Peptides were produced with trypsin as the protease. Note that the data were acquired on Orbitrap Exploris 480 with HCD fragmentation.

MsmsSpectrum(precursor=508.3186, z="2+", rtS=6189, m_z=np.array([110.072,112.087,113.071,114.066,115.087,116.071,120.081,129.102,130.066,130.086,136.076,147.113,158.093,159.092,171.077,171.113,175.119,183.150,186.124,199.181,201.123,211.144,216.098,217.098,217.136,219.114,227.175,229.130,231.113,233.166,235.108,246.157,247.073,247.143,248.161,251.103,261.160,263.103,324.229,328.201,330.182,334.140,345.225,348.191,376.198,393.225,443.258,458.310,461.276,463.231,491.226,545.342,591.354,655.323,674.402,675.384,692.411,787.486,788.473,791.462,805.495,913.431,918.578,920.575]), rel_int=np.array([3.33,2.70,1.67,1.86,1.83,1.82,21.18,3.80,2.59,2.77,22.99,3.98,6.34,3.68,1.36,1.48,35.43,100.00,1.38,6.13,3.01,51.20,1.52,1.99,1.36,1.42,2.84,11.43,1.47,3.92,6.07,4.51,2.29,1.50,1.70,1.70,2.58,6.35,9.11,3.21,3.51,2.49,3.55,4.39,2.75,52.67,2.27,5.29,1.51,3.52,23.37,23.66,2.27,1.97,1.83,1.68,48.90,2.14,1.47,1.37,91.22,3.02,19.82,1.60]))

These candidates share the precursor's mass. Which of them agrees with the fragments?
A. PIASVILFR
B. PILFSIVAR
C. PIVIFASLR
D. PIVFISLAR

Which one? B, PILFSIVAR. Matched fragment ions of the b and y series: 4 for A, 10 for B, 4 for C and 5 for D.

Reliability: very high, 99%
Marked peaks:
m/z 183.150: a2+
m/z 805.495: y7+
m/z 211.144: b2+
m/z 692.411: y6+
m/z 175.119: y1+
m/z 545.342: y5+
m/z 120.081: F immonium
m/z 918.578: y8+
m/z 229.130: y2-NH3+
m/z 324.229: b3+
m/z 158.093: y1-NH3+
m/z 199.181: IL-CO internal
m/z 235.108: FS internal
m/z 458.310: y4+
m/z 246.157: y2+
m/z 348.191: LFS internal
m/z 233.166: LF-CO internal
m/z 345.225: y3+
m/z 330.182: LFS-H2O internal
m/z 328.201: y3-NH3+
m/z 201.123: SI internal
m/z 227.175: IL internal
m/z 112.087: R-NH3 immonium
m/z 261.160: LF internal
m/z 787.486: y7-H2O+
m/z 217.098: FS-H2O internal
m/z 674.402: y6-H2O+
m/z 675.384: y6-NH3+
m/z 461.276: ILFS internal
m/z 171.113: VA internal
m/z 788.473: y7-NH3+